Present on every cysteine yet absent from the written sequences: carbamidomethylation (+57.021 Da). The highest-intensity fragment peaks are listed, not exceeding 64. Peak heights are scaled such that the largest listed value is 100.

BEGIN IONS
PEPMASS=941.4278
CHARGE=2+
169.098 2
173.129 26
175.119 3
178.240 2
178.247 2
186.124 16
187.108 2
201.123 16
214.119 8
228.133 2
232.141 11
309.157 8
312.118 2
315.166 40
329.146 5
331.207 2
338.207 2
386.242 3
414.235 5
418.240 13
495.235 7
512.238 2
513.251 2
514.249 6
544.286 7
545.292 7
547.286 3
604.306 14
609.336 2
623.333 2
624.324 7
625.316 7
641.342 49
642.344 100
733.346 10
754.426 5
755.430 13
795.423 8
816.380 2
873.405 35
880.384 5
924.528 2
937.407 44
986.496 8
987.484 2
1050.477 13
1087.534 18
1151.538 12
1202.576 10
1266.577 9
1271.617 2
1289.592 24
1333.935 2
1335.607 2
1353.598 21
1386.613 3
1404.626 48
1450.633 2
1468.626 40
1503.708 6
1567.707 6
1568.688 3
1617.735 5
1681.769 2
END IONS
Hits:
1. SINVDSDTLGM(ox)EGESVGR (secure)
Modifications: oxidation on M11
Share of listed intensity explained: 62%
Backbone bonds with an ion: 15 of 17
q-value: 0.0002
Protein: Phosphorylase b kinase regulatory subunit (LOC113507984, A0A7E5X2P8)
Stretches of unproven order: S1-I2, T8-L9
Explained peaks: 1404.626: y14-CH4SO, 937.407: y9, 315.166: b3, 1468.626: y14, 873.405: y9-CH4SO, 173.129: a2, 1289.592: y13-CH4SO, 1353.598: y13, 1087.534: y11-CH4SO, 201.123: b2, 186.124: internal NV-CO, 604.306: y6, 418.240: y4, 1151.538: y11, 232.141: y2, 733.346: y7, 1266.577: y12, 214.119: internal NV, 986.496: y10-CH4SO, 1567.707: y15, 880.384: y8, 414.235: b4, 1617.735: y16-CH4SO, 329.146: internal NVD, 175.119: y1, 386.242: a4, 547.286: y5, 816.380: y8-CH4SO, 187.108: internal SV, 512.238: b5-NH3, 331.207: y3, 228.133: internal IN, 169.098: internal SV-H2O

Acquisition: Species in the dataset: Spodoptera frugiperda and Trichoplusia ni. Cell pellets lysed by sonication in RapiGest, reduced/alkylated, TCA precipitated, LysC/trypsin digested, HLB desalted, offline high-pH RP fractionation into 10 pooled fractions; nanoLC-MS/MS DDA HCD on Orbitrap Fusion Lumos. Sample details: strain: High Five; material: cells; extract: tryptic peptides, high pH reversed-phase prefractionated; method: MaxQuant Andromeda peak list, HCD FTMS. Enzymatic digestion was performed using trypsin. Processing: isotope clusters collapsed and converted to charge 1; other peaks left as measured.